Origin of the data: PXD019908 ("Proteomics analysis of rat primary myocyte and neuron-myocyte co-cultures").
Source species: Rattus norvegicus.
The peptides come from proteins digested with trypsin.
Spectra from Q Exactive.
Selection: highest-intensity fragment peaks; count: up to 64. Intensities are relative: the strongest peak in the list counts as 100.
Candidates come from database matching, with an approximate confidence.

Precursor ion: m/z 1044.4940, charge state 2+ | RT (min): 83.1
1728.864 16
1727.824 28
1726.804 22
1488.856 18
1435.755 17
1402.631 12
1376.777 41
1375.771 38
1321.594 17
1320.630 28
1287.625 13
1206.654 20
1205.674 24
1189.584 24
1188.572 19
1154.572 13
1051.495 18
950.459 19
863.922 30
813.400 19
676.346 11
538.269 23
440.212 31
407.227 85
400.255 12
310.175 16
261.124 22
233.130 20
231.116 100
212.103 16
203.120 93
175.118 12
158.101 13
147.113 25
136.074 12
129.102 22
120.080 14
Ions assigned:
- imm. F, 120.080
- y(1)-H2O, 129.102
- imm. Y, 136.074
- y(1), 147.113
- a(2), 203.120
- internal PGG, 212.103
- b(2), 231.116
- internal PY-CO, 233.130
- internal PY, 261.124
- y(2), 310.175
- y(3), 407.227
- internal PGGID, 440.212
- y(4), 538.269
- y(6), 813.400
- y(15) 2+, 863.922
- y(7), 950.459
- y(8), 1051.495
- y(9), 1188.572
- y(9) isotope, 1189.584
- y(10), 1287.625
- y(11), 1402.631
Proposed peptides:
1) MVMPGGIDVHTHFQMPYK | 0.99
Mods: none; Source protein: Dihydropyrimidinase-related protein 3 (Dpysl3, Q62952); Residues: 64-81; Residues whose order the peaks leave open: M1-V2, P4-I7, F13-Q14